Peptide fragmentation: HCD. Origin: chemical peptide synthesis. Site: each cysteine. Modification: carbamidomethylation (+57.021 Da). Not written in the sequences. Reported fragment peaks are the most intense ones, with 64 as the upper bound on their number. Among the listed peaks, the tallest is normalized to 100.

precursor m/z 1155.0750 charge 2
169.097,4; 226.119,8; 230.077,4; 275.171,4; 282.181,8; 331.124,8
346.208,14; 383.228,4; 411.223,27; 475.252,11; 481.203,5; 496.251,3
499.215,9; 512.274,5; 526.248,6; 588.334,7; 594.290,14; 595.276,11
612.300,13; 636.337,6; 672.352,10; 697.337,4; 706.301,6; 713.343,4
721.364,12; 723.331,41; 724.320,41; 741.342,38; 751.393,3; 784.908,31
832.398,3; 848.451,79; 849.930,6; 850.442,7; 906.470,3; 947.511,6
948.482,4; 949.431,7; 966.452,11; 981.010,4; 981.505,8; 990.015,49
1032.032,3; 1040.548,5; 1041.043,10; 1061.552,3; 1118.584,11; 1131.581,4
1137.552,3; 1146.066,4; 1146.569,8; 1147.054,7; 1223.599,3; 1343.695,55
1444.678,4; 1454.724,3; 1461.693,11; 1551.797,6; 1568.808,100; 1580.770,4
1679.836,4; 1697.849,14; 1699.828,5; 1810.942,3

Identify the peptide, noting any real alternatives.
DNTPALEPQPQGNVPYLEAQK - almost certain

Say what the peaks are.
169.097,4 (int. PA); 226.119,8 (int. PQ); 230.077,4 (b2); 275.171,4 (y2); 282.181,8 (int. PAL); 331.124,8 (b3)
346.208,14 (y3); 383.228,4 (int. TPAL); 411.223,27 (int. PALE); 475.252,11 (y4); 481.203,5 (b5-18); 496.251,3 (int. PQGNV)
499.215,9 (b5); 512.274,5 (unassigned); 526.248,6 (unassigned); 588.334,7 (y5); 594.290,14 (b6-18); 595.276,11 (b6-17)
612.300,13 (b6); 636.337,6 (int. PALEPQ); 672.352,10 (y12^2); 697.337,4 (unassigned); 706.301,6 (unassigned); 713.343,4 (a7)
721.364,12 (unassigned); 723.331,41 (b7-18); 724.320,41 (b7-17); 741.342,38 (b7); 751.393,3 (y6); 784.908,31 (y14^2)
832.398,3 (unassigned); 848.451,79 (y7); 849.930,6 (unassigned); 850.442,7 (unassigned); 906.470,3 (unassigned); 947.511,6 (y8)
948.482,4 (unassigned); 949.431,7 (b9-17); 966.452,11 (b9); 981.010,4 (y18-18^2); 981.505,8 (y18-17^2); 990.015,49 (y18^2)
1032.032,3 (y19-17^2); 1040.548,5 (y19^2); 1041.043,10 (y19^2 M+1); 1061.552,3 (unassigned); 1118.584,11 (y10); 1131.581,4 (unassigned)
1137.552,3 (unassigned); 1146.066,4 (precursor-18^2); 1146.569,8 (precursor-17^2); 1147.054,7 (unassigned); 1223.599,3 (unassigned); 1343.695,55 (y12)
1444.678,4 (b14-17); 1454.724,3 (y13-17); 1461.693,11 (b14); 1551.797,6 (unassigned); 1568.808,100 (y14); 1580.770,4 (unassigned)
1679.836,4 (y15-18); 1697.849,14 (y15); 1699.828,5 (unassigned); 1810.942,3 (y16)